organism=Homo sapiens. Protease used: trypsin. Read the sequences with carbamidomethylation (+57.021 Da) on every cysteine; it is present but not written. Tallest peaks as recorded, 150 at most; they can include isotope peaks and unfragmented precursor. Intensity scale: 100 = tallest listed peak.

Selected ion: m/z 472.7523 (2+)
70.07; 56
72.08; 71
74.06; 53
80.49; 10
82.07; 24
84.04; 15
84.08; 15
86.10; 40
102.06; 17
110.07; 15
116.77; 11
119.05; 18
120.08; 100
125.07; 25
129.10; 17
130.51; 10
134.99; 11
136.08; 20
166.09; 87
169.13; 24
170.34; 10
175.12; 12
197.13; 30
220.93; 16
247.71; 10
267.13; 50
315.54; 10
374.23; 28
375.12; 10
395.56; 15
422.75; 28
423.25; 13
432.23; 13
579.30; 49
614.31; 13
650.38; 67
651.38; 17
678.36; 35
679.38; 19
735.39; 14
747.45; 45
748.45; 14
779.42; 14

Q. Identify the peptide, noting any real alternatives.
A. RGFAFVTF
Probability: 0.95

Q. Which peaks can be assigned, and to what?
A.
ion	m/z
y1 +F	166.09
y2 +T	267.13
b4	432.23
b5 +F	579.30
b6 +V	678.36
b7 +T	779.42
a6	650.38
imm V	72.08
imm T	74.06
imm F	120.08
a6+i	651.38

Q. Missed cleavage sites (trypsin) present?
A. Count: 1. Location: after R1.